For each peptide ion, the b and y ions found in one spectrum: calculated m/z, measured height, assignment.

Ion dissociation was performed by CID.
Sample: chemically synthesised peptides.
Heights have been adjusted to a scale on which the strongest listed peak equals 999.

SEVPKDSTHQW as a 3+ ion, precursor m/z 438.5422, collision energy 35
m/z 205.097 I 9 = y1+ / m/z 217.082 I 191 = b2+ / m/z 271.153 I 7 = b5++ / m/z 286.135 I 1 = y4++ / m/z 316.150 I 50 = b3+
m/z 328.666 I 4 = b6++ / m/z 329.651 I 2 = y5++ / m/z 333.156 I 11 = y2+ / m/z 372.182 I 3 = b7++ / m/z 387.164 I 4 = y6++
m/z 422.706 I 3 = b8++ / m/z 451.212 I 17 = y7++ / m/z 470.215 I 5 = y3+ / m/z 491.235 I 33 = b9++ / m/z 499.738 I 513 = y8++
m/z 541.298 I 39 = b5+ / m/z 549.272 I 999 = y9++ / m/z 555.265 I 35 = b10++ / m/z 571.262 I 6 = y4+ / m/z 613.794 I 42 = y10++
m/z 656.325 I 1 = b6+ / m/z 658.294 I 7 = y5+ / m/z 743.357 I 1 = b7+ / m/z 773.321 I 9 = y6+ / m/z 844.405 I 1 = b8+
m/z 901.416 I 2 = y7+ / m/z 981.464 I 1 = b9+ / m/z 998.469 I 1 = y8+

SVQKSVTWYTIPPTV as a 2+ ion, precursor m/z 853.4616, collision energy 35
m/z 315.166 I 10 = b3+ / m/z 316.187 I 42 = y3+ / m/z 413.239 I 799 = y4+ / m/z 443.261 I 7 = b4+ / m/z 526.324 I 9 = y5+
m/z 530.293 I 8 = b5+ / m/z 540.280 I 9 = b9++ / m/z 627.371 I 25 = y6+ / m/z 629.362 I 26 = b6+ / m/z 647.346 I 10 = b11++
m/z 695.872 I 15 = b12++ / m/z 696.382 I 14 = y12++ / m/z 730.409 I 42 = b7+ / m/z 744.398 I 12 = b13++ / m/z 760.411 I 14 = y13++
m/z 790.435 I 167 = y7+ / m/z 794.922 I 41 = b14++ / m/z 809.946 I 43 = y14++ / m/z 916.489 I 136 = b8+ / m/z 976.514 I 26 = y8+
m/z 1077.562 I 25 = y9+ / m/z 1079.552 I 32 = b9+ / m/z 1176.630 I 7 = y10+ / m/z 1180.600 I 15 = b10+ / m/z 1263.662 I 3 = y11+
m/z 1293.684 I 999 = b11+ / m/z 1390.737 I 6 = b12+ / m/z 1391.757 I 8 = y12+ / m/z 1487.789 I 1 = b13+ / m/z 1519.816 I 1 = y13+

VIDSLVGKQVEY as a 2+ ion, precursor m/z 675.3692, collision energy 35
m/z 213.160 I 1 = b2+ / m/z 311.124 I 55 = y2+ / m/z 328.187 I 20 = b3+ / m/z 410.192 I 13 = y3+ / m/z 415.219 I 43 = b4+
m/z 470.777 I 60 = b9++ / m/z 520.311 I 131 = b10++ / m/z 528.303 I 232 = b5+ / m/z 538.251 I 18 = y4+ / m/z 569.293 I 7 = y10++
m/z 584.832 I 999 = b11++ / m/z 625.835 I 14 = y11++ / m/z 627.371 I 178 = b6+ / m/z 666.346 I 146 = y5+ / m/z 684.393 I 12 = b7+
m/z 723.367 I 202 = y6+ / m/z 812.488 I 38 = b8+ / m/z 822.436 I 137 = y7+ / m/z 935.520 I 11 = y8+ / m/z 940.546 I 91 = b9+
m/z 1022.552 I 13 = y9+ / m/z 1039.615 I 360 = b10+ / m/z 1137.579 I 22 = y10+ / m/z 1168.657 I 163 = b11+

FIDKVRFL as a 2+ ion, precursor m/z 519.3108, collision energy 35
m/z 252.644 I 1 = b4++ / m/z 261.160 I 149 = b2+ / m/z 279.170 I 38 = y2+ / m/z 331.721 I 90 = y5++ / m/z 376.187 I 142 = b3+
m/z 380.229 I 137 = b6++ / m/z 389.235 I 464 = y6++ / m/z 435.271 I 220 = y3+ / m/z 445.777 I 237 = y7++ / m/z 453.763 I 148 = b7++
m/z 504.282 I 48 = b4+ / m/z 534.340 I 426 = y4+ / m/z 603.350 I 60 = b5+ / m/z 662.435 I 296 = y5+ / m/z 759.451 I 94 = b6+
m/z 777.462 I 999 = y6+ / m/z 890.546 I 14 = y7+ / m/z 906.520 I 4 = b7+

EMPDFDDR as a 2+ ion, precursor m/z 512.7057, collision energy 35
m/z 175.119 I 10 = y1+ / m/z 261.090 I 67 = b2+ / m/z 290.146 I 38 = y2+ / m/z 358.143 I 2 = b3+ / m/z 382.664 I 999 = y6++
m/z 405.173 I 81 = y3+ / m/z 448.184 I 4 = y7++ / m/z 552.241 I 26 = y4+ / m/z 620.238 I 2 = b5+ / m/z 667.268 I 21 = y5+
m/z 735.265 I 9 = b6+ / m/z 764.321 I 280 = y6+ / m/z 850.292 I 4 = b7+ / m/z 895.361 I 2 = y7+

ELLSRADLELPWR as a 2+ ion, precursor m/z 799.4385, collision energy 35
m/z 243.134 I 23 = b2+ / m/z 356.218 I 16 = b3+ / m/z 361.198 I 17 = y2+ / m/z 407.235 I 8 = y6++ / m/z 443.250 I 13 = b4+
m/z 449.753 I 3 = b8++ / m/z 458.251 I 235 = y3+ / m/z 500.267 I 4 = y8++ / m/z 514.275 I 8 = b9++ / m/z 570.817 I 52 = b10++
m/z 571.335 I 999 = y4+ / m/z 578.317 I 34 = y9++ / m/z 599.351 I 83 = b5+ / m/z 619.343 I 7 = b11++ / m/z 621.833 I 28 = y10++
m/z 670.388 I 43 = b6+ / m/z 678.375 I 65 = y11++ / m/z 700.378 I 115 = y5+ / m/z 712.383 I 10 = b12++ / m/z 734.917 I 294 = y12++
m/z 785.415 I 792 = b7+ / m/z 813.462 I 837 = y6+ / m/z 898.499 I 107 = b8+ / m/z 928.489 I 122 = y7+ / m/z 999.526 I 301 = y8+
m/z 1027.542 I 739 = b9+ / m/z 1140.626 I 362 = b10+ / m/z 1155.627 I 4 = y9+ / m/z 1237.679 I 8 = b11+ / m/z 1242.659 I 9 = y10+
m/z 1355.743 I 7 = y11+ / m/z 1423.758 I 95 = b12+

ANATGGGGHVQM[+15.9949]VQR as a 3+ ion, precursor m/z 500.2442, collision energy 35
m/z 152.092 I 6 = y2++ / m/z 175.119 I 2 = y1+ / m/z 186.087 I 125 = b2+ / m/z 257.124 I 93 = b3+ / m/z 275.144 I 1 = y4++
m/z 303.178 I 1 = y2+ / m/z 339.174 I 2 = y5++ / m/z 358.172 I 69 = b4+ / m/z 362.162 I 1 = b9++ / m/z 388.708 I 12 = y6++
m/z 415.194 I 23 = b5+ / m/z 457.237 I 7 = y7++ / m/z 472.215 I 6 = b6+ / m/z 475.726 I 4 = b11++ / m/z 485.748 I 15 = y8++
m/z 514.259 I 32 = y9++ / m/z 529.237 I 1 = b7+ / m/z 542.769 I 146 = y10++ / m/z 549.243 I 5 = b12++ / m/z 549.281 I 5 = y4+
m/z 571.280 I 999 = y11++ / m/z 586.258 I 2 = b8+ / m/z 621.804 I 804 = y12++ / m/z 657.323 I 771 = y13++ / m/z 677.340 I 13 = y5+
m/z 714.344 I 15 = y14++ / m/z 723.317 I 2 = b9+ / m/z 776.408 I 3 = y6+ / m/z 822.385 I 1 = b10+ / m/z 950.444 I 1 = b11+
m/z 970.489 I 1 = y8+ / m/z 1027.510 I 1 = y9+

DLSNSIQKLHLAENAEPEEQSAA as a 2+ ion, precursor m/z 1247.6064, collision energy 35
m/z 376.183 I 6 = y4+ / m/z 430.193 I 3 = b4+ / m/z 505.225 I 12 = y5+ / m/z 517.225 I 19 = b5+ / m/z 625.349 I 23 = b11++
m/z 630.309 I 23 = b6+ / m/z 634.268 I 4 = y6+ / m/z 725.388 I 9 = b13++ / m/z 731.321 I 700 = y7+ / m/z 748.337 I 8 = y14++
m/z 758.368 I 22 = b7+ / m/z 782.410 I 8 = b14++ / m/z 817.928 I 10 = b15++ / m/z 860.363 I 73 = y8+ / m/z 882.450 I 46 = b16++
m/z 886.463 I 33 = b8+ / m/z 930.976 I 11 = b17++ / m/z 931.400 I 36 = y9+ / m/z 932.955 I 17 = y17++ / m/z 989.497 I 21 = y18++
m/z 995.497 I 60 = b18++ / m/z 999.547 I 238 = b9+ / m/z 1033.013 I 50 = y19++ / m/z 1045.443 I 96 = y10+ / m/z 1060.019 I 144 = b19++
m/z 1090.035 I 53 = y20++ / m/z 1124.048 I 229 = b20++ / m/z 1133.551 I 114 = y21++ / m/z 1136.606 I 277 = b10+ / m/z 1167.564 I 140 = b21++
m/z 1174.486 I 75 = y11+ / m/z 1190.093 I 318 = y22++ / m/z 1203.083 I 192 = b22++ / m/z 1249.690 I 37 = b11+ / m/z 1320.727 I 229 = b12+
m/z 1358.607 I 89 = y13+ / m/z 1449.770 I 271 = b13+ / m/z 1495.666 I 254 = y14+ / m/z 1563.812 I 119 = b14+ / m/z 1608.750 I 71 = y15+
m/z 1634.850 I 221 = b15+ / m/z 1736.845 I 79 = y16+ / m/z 1763.892 I 999 = b16+ / m/z 1860.945 I 9 = b17+ / m/z 1864.904 I 29 = y17+
m/z 1977.988 I 8 = y18+ / m/z 1989.988 I 42 = b18+

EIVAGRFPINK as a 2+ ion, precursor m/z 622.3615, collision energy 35
m/z 243.134 I 246 = b2+ / m/z 261.156 I 252 = y2+ / m/z 342.202 I 92 = b3+ / m/z 374.240 I 28 = y3+ / m/z 387.219 I 11 = b7++
m/z 387.735 I 11 = y6++ / m/z 413.239 I 37 = b4+ / m/z 416.245 I 34 = y7++ / m/z 435.745 I 13 = b8++ / m/z 451.764 I 270 = y8++
m/z 470.261 I 6 = b5+ / m/z 471.293 I 302 = y4+ / m/z 492.287 I 8 = b9++ / m/z 501.298 I 999 = y9++ / m/z 549.309 I 28 = b10++
m/z 557.840 I 312 = y10++ / m/z 618.361 I 1 = y5+ / m/z 626.362 I 17 = b6+ / m/z 773.430 I 299 = b7+ / m/z 774.462 I 196 = y6+
m/z 831.484 I 512 = y7+ / m/z 870.483 I 21 = b8+ / m/z 902.521 I 668 = y8+ / m/z 983.567 I 587 = b9+ / m/z 1001.589 I 489 = y9+
m/z 1097.610 I 273 = b10+ / m/z 1114.673 I 9 = y10+

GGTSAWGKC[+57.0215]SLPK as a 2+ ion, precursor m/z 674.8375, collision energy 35
m/z 216.098 I 19 = b3+ / m/z 244.166 I 427 = y2+ / m/z 303.130 I 12 = b4+ / m/z 357.250 I 77 = y3+ / m/z 366.707 I 6 = y6++
m/z 373.185 I 6 = b8++ / m/z 374.167 I 47 = b5+ / m/z 395.218 I 13 = y7++ / m/z 444.282 I 67 = y4+ / m/z 453.200 I 9 = b9++
m/z 488.258 I 123 = y8++ / m/z 496.716 I 17 = b10++ / m/z 523.776 I 201 = y9++ / m/z 553.258 I 14 = b11++ / m/z 560.246 I 90 = b6+
m/z 567.292 I 184 = y10++ / m/z 601.785 I 41 = b12++ / m/z 604.312 I 238 = y5+ / m/z 617.268 I 41 = b7+ / m/z 646.327 I 41 = y12++
m/z 732.407 I 226 = y6+ / m/z 745.363 I 37 = b8+ / m/z 789.429 I 766 = y7+ / m/z 905.393 I 56 = b9+ / m/z 975.508 I 651 = y8+
m/z 992.425 I 86 = b10+ / m/z 1046.545 I 122 = y9+ / m/z 1105.510 I 999 = b11+ / m/z 1133.577 I 39 = y10+ / m/z 1202.562 I 5 = b12+
m/z 1234.625 I 3 = y11+

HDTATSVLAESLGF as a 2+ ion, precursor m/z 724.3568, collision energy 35
m/z 223.108 I 60 = y2+ / m/z 253.093 I 18 = b2+ / m/z 336.192 I 78 = y3+ / m/z 354.141 I 10 = b3+ / m/z 413.209 I 58 = b8++
m/z 423.224 I 396 = y4+ / m/z 425.178 I 76 = b4+ / m/z 448.727 I 172 = b9++ / m/z 513.249 I 218 = b10++ / m/z 526.226 I 102 = b5+
m/z 552.266 I 321 = y5+ / m/z 556.765 I 291 = b11++ / m/z 613.258 I 331 = b6+ / m/z 613.307 I 331 = b12++ / m/z 623.304 I 580 = y6+
m/z 641.817 I 999 = b13++ / m/z 712.326 I 559 = b7+ / m/z 736.388 I 383 = y7+ / m/z 825.410 I 750 = b8+ / m/z 835.456 I 85 = y8+
m/z 896.447 I 573 = b9+ / m/z 922.488 I 92 = y9+ / m/z 1023.536 I 78 = y10+ / m/z 1025.490 I 906 = b10+ / m/z 1094.573 I 343 = y11+
m/z 1112.522 I 227 = b11+ / m/z 1195.620 I 14 = y12+ / m/z 1225.606 I 88 = b12+ / m/z 1282.627 I 54 = b13+

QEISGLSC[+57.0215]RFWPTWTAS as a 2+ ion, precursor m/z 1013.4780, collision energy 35
m/z 371.193 I 16 = b3+ / m/z 458.225 I 10 = b4+ / m/z 464.214 I 27 = y4+ / m/z 515.246 I 9 = b5+ / m/z 516.251 I 5 = b9++
m/z 565.262 I 9 = y5+ / m/z 576.285 I 4 = y9++ / m/z 628.330 I 17 = b6+ / m/z 656.301 I 5 = y10++ / m/z 662.314 I 596 = y6+
m/z 699.817 I 14 = y11++ / m/z 715.362 I 12 = b7+ / m/z 731.351 I 18 = b12++ / m/z 756.359 I 5 = y12++ / m/z 781.875 I 29 = b13++
m/z 784.869 I 4 = y13++ / m/z 828.385 I 13 = y14++ / m/z 848.394 I 149 = y7+ / m/z 874.914 I 192 = b14++ / m/z 875.393 I 192 = b8+
m/z 884.927 I 19 = y15++ / m/z 925.438 I 173 = b15++ / m/z 949.449 I 28 = y16++ / m/z 960.957 I 221 = b16++ / m/z 995.462 I 243 = y8+
m/z 1031.494 I 30 = b9+ / m/z 1151.563 I 22 = y9+ / m/z 1178.562 I 112 = b10+ / m/z 1311.594 I 39 = y10+ / m/z 1364.642 I 999 = b11+
m/z 1398.626 I 97 = y11+ / m/z 1461.694 I 20 = b12+ / m/z 1511.710 I 5 = y12+ / m/z 1562.742 I 52 = b13+ / m/z 1568.731 I 20 = y13+
m/z 1655.763 I 29 = y14+ / m/z 1748.821 I 16 = b14+ / m/z 1768.848 I 16 = y15+